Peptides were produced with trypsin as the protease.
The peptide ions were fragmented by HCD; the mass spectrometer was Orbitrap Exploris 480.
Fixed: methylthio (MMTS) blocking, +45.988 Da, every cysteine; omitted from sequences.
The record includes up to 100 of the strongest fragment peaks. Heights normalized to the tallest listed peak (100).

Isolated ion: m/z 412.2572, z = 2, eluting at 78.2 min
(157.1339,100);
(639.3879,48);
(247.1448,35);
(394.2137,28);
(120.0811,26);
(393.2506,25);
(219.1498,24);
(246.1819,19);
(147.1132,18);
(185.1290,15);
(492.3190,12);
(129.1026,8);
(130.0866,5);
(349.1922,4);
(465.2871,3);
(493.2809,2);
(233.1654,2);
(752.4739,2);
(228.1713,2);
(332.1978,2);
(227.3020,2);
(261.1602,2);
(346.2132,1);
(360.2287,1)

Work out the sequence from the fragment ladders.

Precursor (2+) at m/z 412.2572: neutral mass 822.500 Da.

Start at 19.018 (water plus a proton) and follow the y series from the C-terminus:
y1 147.1132: +128.0954 = K
y2 246.1819: +99.0687 = V
y3 393.2506: +147.0687 = F
y4 492.3190: +99.0684 = V
y5 639.3879: +147.0689 = F
y6 752.4739: +113.0860 = L/I
End of the y ladder to MH+: 71.03 = A

b ladder, starting at 1.007 for a proton, read from the N-terminus:
b2 185.1290: +184.1217 = a gap, perhaps A + L/I
b3 332.1978: +147.0688 = F

We match the spectrum to AIFVFVK, calculated mass 822.500 Da. Caveat: nothing in these steps tells L from I.

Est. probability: 99%
Ion assignments: immonium F = 120.0811; y1-H2O+ = 129.1026; y1-NH3+ = 130.0866; y1+ = 147.1132; a2+ = 157.1339; b2+ = 185.1290; int(FV-CO) = 219.1498; y2-H2O+ = 228.1713; int(IF-CO) = 233.1654; y2+ = 246.1819; int(FV) = 247.1448; int(IF) = 261.1602; b3+ = 332.1978; int(VFV) = 346.2132; int(IFV) = 360.2287; y3+ = 393.2506; int(FVF) = 394.2137; y4+ = 492.3190; int(FVFV) = 493.2809; y5+ = 639.3879; y6+ = 752.4739